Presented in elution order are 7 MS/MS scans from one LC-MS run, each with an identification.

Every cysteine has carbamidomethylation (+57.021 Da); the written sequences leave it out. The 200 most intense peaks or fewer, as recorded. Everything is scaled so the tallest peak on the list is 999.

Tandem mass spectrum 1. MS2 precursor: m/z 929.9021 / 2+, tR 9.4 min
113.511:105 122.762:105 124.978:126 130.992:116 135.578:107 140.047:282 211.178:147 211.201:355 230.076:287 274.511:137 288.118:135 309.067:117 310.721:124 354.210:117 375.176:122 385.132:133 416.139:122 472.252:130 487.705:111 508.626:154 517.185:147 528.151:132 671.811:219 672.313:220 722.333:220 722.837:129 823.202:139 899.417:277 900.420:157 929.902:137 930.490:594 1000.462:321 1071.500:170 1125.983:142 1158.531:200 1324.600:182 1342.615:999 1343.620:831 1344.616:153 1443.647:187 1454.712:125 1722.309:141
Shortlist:
1) NDGETPSSATGPTGDHTSK	high
Peak identities: 1342.615 y14, 1343.620 y14 isotope, 1000.462 y10, 230.076 b2, 899.417 y9, 672.313 y14 2+ isotope, 722.333 y15 2+, 671.811 y14 2+, 1158.531 y12, 1324.600 y14-H2O, 1071.500 y11, 900.420 y9 isotope, 1344.616 y14 2nd isotope, 517.185 b5, 929.902 p 2+, 288.118 GET internal, 472.252 y4, 722.837 y15 2+ isotope, 416.139 b4

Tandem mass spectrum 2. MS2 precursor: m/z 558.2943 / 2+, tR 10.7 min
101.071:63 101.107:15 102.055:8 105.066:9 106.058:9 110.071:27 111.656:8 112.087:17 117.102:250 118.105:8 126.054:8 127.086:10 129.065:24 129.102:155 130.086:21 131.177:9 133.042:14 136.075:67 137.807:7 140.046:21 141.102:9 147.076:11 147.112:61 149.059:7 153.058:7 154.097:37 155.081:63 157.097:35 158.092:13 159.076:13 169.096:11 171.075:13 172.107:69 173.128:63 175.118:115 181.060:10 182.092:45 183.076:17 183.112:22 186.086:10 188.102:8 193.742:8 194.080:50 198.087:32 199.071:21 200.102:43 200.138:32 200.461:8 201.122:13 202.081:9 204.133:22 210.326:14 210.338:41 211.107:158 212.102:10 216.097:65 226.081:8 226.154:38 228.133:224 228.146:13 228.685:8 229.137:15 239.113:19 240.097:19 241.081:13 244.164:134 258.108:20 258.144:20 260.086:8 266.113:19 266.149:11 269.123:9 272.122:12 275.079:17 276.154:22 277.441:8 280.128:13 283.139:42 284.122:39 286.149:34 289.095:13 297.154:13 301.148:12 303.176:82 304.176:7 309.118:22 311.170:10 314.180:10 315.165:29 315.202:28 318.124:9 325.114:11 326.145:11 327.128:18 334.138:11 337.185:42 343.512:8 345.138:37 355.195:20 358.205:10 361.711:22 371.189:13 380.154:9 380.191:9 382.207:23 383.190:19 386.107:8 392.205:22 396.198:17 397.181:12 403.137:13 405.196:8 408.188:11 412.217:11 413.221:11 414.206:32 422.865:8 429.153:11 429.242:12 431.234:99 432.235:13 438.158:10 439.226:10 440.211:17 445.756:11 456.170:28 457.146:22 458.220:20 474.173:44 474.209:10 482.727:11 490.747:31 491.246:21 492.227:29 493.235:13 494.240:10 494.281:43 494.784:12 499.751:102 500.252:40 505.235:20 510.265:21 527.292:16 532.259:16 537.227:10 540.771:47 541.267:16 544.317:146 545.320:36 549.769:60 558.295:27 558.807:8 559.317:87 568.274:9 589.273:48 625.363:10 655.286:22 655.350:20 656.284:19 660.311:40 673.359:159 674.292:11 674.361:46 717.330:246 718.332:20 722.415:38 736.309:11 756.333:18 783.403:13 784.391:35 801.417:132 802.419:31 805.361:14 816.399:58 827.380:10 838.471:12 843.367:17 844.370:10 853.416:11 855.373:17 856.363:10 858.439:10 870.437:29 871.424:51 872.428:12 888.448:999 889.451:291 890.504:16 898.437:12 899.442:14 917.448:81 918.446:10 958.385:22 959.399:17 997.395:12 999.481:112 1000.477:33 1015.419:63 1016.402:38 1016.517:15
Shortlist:
1) VQSQELQQR	very high
Peak identities: 888.448 y7, 889.451 y7 isotope, 228.133 b2, 673.359 y5, 211.107 b2-NH3, 544.317 y4, 801.417 y6, 175.118 y1, 999.481 y8-NH3, 499.751 y8-H2O 2+, 431.234 y3, 303.176 y2, 216.097 QS internal, 101.071 imm(Q), 871.424 y7-NH3, 674.361 y5 isotope, 337.185 y5 2+, 500.252 y8-H2O 2+ isotope, 345.138 SQE internal, 545.320 y4 isotope, 784.391 y6-NH3, 286.149 y2-NH3, 1000.477 y8-NH3 isotope, 414.206 y3-NH3, 198.087 QS-H2O internal, 200.138 a2, 802.419 y6 isotope, 315.165 b3, 870.437 y7-H2O, 558.295 p 2+, 392.205 y6-H2O 2+, 458.220 SQEL internal, 258.108 QE internal, 655.350 y5-H2O, 240.097 QE-H2O internal, 327.128 SQE-H2O internal, 112.087 imm(R-NH3), 527.292 y4-NH3, 229.137 b2 isotope, 783.403 y6-H2O, 297.154 b3-H2O, 158.092 y1-NH3, 432.235 y3 isotope, 371.189 QEL internal, 872.428 y7-NH3 isotope, 413.221 y3-H2O, 188.102 QS-CO internal, 102.055 imm(E), 304.176 y2 isotope

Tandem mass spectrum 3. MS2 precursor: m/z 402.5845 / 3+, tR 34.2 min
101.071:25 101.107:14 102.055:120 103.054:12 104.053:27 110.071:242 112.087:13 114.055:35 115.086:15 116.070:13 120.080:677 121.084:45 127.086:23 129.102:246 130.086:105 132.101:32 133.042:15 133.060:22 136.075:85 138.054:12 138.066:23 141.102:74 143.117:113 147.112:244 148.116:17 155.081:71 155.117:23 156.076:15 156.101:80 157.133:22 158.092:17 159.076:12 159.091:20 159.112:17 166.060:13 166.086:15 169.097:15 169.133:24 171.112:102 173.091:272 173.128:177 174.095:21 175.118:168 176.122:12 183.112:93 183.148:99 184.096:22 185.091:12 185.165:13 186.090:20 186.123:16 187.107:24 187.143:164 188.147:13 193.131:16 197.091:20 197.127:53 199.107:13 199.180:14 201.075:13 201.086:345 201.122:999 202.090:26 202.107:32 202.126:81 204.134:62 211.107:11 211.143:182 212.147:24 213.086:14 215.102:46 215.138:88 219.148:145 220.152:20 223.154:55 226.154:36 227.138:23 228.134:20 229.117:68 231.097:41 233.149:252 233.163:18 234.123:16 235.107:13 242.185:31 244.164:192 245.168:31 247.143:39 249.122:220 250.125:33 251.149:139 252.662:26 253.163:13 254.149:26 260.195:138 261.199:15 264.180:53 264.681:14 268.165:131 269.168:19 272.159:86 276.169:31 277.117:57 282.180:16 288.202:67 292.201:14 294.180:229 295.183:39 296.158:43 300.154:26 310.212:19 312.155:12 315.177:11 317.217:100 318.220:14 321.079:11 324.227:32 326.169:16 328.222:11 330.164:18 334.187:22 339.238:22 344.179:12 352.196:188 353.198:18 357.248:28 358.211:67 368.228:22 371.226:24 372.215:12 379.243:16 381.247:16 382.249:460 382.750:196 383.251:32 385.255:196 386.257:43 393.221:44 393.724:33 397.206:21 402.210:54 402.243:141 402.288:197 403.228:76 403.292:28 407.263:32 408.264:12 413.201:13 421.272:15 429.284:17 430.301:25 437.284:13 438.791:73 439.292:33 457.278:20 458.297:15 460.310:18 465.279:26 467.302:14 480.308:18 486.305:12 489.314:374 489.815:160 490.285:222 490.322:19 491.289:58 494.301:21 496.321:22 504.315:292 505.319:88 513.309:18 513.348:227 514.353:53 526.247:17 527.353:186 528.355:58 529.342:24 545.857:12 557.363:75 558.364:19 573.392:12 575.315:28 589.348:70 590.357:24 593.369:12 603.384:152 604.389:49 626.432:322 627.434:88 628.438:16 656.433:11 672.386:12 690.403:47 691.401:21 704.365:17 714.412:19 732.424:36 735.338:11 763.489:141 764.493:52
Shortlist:
1) DITLHLKPLR	very high
Peak identities: 201.122 a2, 382.249 y6 2+, 489.314 y8 2+, 626.432 y5, 110.071 imm(H), 513.348 y4, 382.750 y6 2+ isotope, 385.255 y3, 352.196 TLH internal, 175.118 y1, 489.815 y8 2+ isotope, 763.489 y6, 627.434 y5 isotope, 202.126 a2 isotope, 438.791 y7 2+, 229.117 b2, 288.202 y2, 514.353 y4 isotope, 764.493 y6 isotope, 386.257 y3 isotope, 439.292 y7 2+ isotope, 383.251 y6 2+ 2nd isotope, 465.279 ITLH internal, 368.228 y3-NH3, 339.238 LKP internal, 334.187 TLH-H2O internal, 496.321 y4-NH3, 310.212 ITL-H2O internal, 330.164 b3, 353.198 TLH internal isotope, 480.308 y8-H2O 2+, 158.092 y1-NH3, 379.243 HLK internal, 628.438 y5 2nd isotope, 193.131 y3 2+, 101.107 imm(K), 112.087 imm(R-NH3), 312.155 b3-H2O, 176.122 y1 isotope, 545.857 y9 2+, 211.107 b2-H2O, 328.222 ITL internal

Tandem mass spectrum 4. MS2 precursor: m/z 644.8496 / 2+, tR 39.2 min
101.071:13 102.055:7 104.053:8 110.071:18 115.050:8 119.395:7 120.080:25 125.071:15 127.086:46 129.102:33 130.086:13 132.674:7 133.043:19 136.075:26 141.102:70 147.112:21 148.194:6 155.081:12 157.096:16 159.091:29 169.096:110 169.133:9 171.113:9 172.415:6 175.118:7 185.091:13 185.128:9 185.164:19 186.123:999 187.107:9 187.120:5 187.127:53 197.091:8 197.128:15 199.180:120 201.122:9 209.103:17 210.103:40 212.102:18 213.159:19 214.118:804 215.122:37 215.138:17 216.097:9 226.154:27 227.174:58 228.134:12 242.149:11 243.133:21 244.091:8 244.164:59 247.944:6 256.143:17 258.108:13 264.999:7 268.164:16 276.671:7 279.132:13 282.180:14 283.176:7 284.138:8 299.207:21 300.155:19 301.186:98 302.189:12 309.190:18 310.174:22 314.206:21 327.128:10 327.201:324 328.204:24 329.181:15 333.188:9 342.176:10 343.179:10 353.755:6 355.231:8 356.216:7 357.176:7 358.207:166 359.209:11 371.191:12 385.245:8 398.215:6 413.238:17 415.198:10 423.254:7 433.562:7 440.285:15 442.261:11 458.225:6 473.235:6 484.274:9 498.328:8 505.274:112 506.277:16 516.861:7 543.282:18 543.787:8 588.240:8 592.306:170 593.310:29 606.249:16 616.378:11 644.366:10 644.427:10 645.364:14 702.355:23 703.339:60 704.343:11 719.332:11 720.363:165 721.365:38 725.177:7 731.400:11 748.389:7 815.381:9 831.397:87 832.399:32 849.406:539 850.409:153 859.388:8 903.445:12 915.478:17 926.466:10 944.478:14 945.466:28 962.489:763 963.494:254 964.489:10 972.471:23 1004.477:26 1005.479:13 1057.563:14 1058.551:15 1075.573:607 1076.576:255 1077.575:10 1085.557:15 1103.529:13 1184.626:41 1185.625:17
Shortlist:
1) NVIIEQSFGGPK	very high
Peak identities: 186.123 a2, 214.118 b2, 962.489 y9, 1075.573 y10, 849.406 y8, 327.201 b3, 1076.576 y10 isotope, 963.494 y9 isotope, 592.306 y6, 358.207 y4, 720.363 y7, 850.409 y8 isotope, 199.180 II-CO internal, 505.274 y5, 301.186 y3, 831.397 y8-H2O, 703.339 y7-NH3, 244.164 y2, 227.174 II internal, 187.127 a2 isotope, 127.086 GP-CO internal, 721.365 y7 isotope, 215.122 b2 isotope, 129.102 y1-H2O, 832.399 y8-H2O isotope, 593.310 y6 isotope, 945.466 y9-NH3, 226.154 y2-H2O, 120.080 imm(F), 328.204 b3 isotope, 702.355 y7-H2O, 310.174 b3-NH3, 299.207 a3, 147.112 y1, 243.133 IE internal, 213.159 VI internal, 185.164 VI-CO internal, 309.190 b3-H2O, 212.102 GGP internal, 215.138 IE-CO internal, 506.277 y5 isotope, 1058.551 y10-NH3, 440.285 b4, 1057.563 y10-H2O, 944.478 y9-H2O, 101.071 imm(Q), 130.086 y1-NH3, 258.108 EQ internal, 371.191 IEQ internal, 302.189 y3 isotope, 155.081 GP internal, 704.343 y7-NH3 isotope, 359.209 y4 isotope, 1077.575 y10 2nd isotope, 964.489 y9 2nd isotope, 216.097 QS internal, 484.274 IIEQ internal, 197.091 b2-NH3, 115.050 GG internal, 102.055 imm(E), 423.254 b4-NH3, 356.216 IIE internal, 283.176 y3-H2O, 458.225 IEQS internal, 473.235 y9-NH3 2+

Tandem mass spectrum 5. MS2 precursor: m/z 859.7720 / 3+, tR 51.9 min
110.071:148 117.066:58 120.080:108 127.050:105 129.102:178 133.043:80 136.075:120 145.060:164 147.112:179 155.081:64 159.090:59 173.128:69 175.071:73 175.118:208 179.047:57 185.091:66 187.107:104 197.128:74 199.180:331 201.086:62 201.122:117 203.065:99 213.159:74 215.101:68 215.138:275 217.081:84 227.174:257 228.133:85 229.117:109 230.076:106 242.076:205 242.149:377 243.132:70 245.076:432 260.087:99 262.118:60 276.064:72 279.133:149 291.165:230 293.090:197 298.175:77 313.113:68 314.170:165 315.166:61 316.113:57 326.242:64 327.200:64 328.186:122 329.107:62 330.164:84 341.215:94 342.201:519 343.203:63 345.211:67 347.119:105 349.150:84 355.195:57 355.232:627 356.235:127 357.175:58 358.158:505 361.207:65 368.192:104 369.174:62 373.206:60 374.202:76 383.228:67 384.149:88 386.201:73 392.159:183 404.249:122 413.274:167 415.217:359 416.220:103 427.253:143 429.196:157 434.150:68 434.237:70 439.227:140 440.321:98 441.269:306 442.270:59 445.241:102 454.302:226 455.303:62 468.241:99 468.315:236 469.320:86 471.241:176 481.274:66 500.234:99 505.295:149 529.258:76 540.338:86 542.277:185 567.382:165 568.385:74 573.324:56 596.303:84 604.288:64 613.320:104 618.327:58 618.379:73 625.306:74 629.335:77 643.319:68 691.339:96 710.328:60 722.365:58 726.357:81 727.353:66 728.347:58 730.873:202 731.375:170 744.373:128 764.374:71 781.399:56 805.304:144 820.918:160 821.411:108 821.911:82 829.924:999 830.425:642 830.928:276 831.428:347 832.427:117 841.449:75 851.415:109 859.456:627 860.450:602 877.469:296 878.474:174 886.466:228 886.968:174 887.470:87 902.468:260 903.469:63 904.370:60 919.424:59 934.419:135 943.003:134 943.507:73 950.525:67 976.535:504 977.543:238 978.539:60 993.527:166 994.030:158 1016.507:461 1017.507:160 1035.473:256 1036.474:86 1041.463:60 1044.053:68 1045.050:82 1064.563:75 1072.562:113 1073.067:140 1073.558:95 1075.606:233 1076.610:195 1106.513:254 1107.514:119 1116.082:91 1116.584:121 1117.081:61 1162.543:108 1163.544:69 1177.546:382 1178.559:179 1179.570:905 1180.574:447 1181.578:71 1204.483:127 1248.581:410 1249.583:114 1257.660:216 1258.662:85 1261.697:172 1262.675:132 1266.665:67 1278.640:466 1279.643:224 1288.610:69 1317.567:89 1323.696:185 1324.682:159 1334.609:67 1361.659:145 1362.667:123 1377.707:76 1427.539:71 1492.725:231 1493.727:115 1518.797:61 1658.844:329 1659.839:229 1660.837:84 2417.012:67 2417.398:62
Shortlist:
1) GSDSSGTTLIPTHGTTNNFALTIGSK	high
Peak identities: 829.924 y16 2+, 830.425 y16 2+ isotope, 831.428 y16 2+ 3rd isotope, 1658.844 y16, 877.469 y17-H2O 2+, 830.928 y16 2+ 2nd isotope, 291.165 y3, 1659.839 y16 isotope, 886.466 y17 2+, 242.076 b3-H2O, 730.873 y14 2+, 147.112 y1, 129.102 y1-H2O, 886.968 y17 2+ isotope, 731.375 y14 2+ isotope, 993.527 y19 2+, 145.060 b2, 820.918 y16-H2O 2+, 994.030 y19 2+ isotope, 505.295 y5, 110.071 imm(H), 1073.067 y21 2+ isotope, 943.003 y18 2+, 404.249 y4, 1116.584 y22 2+ isotope, 1072.562 y21 2+, 120.080 imm(F), 347.119 b4, 127.050 b2-H2O, 260.087 b3, 1116.082 y22 2+, 887.470 y17 2+ 2nd isotope, 1660.837 y16 2nd isotope, 1064.563 y10, 943.507 y18 2+ isotope, 618.379 y6, 434.150 b5, 1044.053 y20 2+, 345.211 y7 2+, 1266.665 y12, 950.525 y9, 329.107 b4-H2O, 1117.081 y22 2+ 2nd isotope, 373.206 GTTL internal, 919.424 b10, 117.066 a2, 722.365 y14-NH3 2+, 781.399 y15 2+
Likely interfering peptide: TVAGGAWVVSTTAAATVR [z=2] - 175.118 y1, 201.122 b2, 386.201 b5, 643.319 b7, 841.449 b9, 976.535 y10, 1075.606 y11

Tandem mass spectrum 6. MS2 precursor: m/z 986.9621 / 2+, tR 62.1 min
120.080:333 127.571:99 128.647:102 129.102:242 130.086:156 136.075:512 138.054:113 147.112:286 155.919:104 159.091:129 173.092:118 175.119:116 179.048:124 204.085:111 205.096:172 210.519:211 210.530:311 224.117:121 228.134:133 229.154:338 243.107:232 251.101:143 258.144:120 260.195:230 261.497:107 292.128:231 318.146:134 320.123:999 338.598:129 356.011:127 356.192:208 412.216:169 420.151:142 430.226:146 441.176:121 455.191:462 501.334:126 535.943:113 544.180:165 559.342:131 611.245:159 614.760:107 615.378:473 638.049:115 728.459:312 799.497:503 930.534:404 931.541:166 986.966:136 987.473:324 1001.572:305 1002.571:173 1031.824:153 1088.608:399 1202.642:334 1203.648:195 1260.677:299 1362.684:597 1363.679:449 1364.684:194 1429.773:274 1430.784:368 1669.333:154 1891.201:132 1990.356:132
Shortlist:
1) FGDYQCNSAMALNQILK	very high
Peak identities: 320.123 b3, 1362.684 y12, 136.075 imm(Y), 799.497 y7, 615.378 y5, 1363.679 y12 isotope, 930.534 y8, 1088.608 y10, 1202.642 y11, 120.080 imm(F), 728.459 y6, 1001.572 y9, 147.112 y1, 129.102 y1-H2O, 243.107 NQ internal, 292.128 a3, 260.195 y2, 356.192 LNQ internal, 1203.648 y11 isotope, 1364.684 y12 2nd isotope, 1002.571 y9 isotope, 205.096 b2, 931.541 y8 isotope, 611.245 b5, 130.086 y1-NH3, 986.966 p 2+, 228.134 LN internal, 501.334 y4

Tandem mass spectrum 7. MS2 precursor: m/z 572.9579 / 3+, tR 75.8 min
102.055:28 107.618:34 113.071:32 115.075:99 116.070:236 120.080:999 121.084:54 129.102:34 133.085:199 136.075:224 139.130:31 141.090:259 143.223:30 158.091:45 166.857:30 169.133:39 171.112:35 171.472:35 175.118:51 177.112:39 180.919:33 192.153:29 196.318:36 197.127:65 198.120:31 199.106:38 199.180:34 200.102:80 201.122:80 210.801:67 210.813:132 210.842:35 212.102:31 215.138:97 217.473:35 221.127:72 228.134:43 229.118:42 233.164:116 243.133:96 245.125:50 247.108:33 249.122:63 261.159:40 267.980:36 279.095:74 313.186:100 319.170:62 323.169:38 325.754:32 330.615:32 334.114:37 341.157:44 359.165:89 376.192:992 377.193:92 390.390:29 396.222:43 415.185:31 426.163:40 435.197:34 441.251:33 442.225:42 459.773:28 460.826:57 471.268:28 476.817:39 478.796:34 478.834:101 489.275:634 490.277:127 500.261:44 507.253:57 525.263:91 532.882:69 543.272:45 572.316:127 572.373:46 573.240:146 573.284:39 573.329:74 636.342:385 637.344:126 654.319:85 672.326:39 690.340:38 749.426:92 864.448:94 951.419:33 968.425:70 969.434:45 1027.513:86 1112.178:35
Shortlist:
1) ELAQTFYDLFLGGSR	very high
Peak identities: 120.080 imm(F), 376.192 y4, 489.275 y5, 636.342 y6, 136.075 imm(Y), 490.277 y5 isotope, 637.344 y6 isotope, 233.164 LF-CO internal, 313.186 LAQ internal, 215.138 a2, 243.133 b2, 864.448 y8, 749.426 y7, 377.193 y4 isotope, 525.263 b5-H2O, 359.165 y4-NH3, 1027.513 y9, 200.102 AQ internal, 201.122 DL-CO internal, 279.095 YD internal, 221.127 TF-CO internal, 968.425 b8, 249.122 TF internal, 319.170 y3, 121.084 imm(F) isotope, 175.118 y1, 245.125 y2-NH3, 543.272 b5, 969.434 b8 isotope, 158.091 y1-NH3, 228.134 LGG internal, 229.118 DL internal, 442.225 b4, 426.163 FYD internal, 261.159 LF internal, 672.326 b6-H2O, 690.340 b6, 171.112 LG internal, 471.268 y5-H2O, 102.055 a1

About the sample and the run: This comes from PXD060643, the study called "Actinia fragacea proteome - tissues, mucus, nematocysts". Origin (species): Actinia fragacea. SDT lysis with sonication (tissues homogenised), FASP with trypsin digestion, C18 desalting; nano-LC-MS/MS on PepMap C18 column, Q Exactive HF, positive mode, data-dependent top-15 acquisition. Sample details: extract: SDT buffer protein extract, trypsin digest. Proteolytic enzyme: trypsin. The mass spectrometer was Q Exactive HF.